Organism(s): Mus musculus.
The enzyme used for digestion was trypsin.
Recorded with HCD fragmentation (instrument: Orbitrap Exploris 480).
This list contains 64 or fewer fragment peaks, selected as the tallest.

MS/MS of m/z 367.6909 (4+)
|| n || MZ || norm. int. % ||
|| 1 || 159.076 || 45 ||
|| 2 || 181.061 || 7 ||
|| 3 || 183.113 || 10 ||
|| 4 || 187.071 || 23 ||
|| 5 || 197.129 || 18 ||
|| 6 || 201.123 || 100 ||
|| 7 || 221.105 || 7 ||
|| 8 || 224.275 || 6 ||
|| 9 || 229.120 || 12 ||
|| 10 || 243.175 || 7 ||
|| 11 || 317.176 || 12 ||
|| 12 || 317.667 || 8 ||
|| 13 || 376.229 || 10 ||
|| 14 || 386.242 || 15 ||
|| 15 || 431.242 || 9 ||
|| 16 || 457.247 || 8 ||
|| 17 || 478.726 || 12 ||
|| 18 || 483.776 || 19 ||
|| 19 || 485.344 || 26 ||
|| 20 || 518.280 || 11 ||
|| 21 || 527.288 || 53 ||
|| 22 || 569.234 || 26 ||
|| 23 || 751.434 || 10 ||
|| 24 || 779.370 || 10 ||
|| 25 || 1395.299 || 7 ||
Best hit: GEDLSSQHEPLKK (fairly high)
Mass error: -1.4 ppm | Cleavages seen: 5 of 12 | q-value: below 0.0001 | Organism: Mus musculus
Identified fragments: 159.076 = a2, 183.113 = int(LS-H2O), 187.071 = b2, 201.123 = int(LS), 243.175 = y4^2+, 376.229 = y6^2+, 483.776 = y8^2+, 485.344 = y4, 518.280 = y9-H2O^2+, 527.288 = y9^2+, 751.434 = y6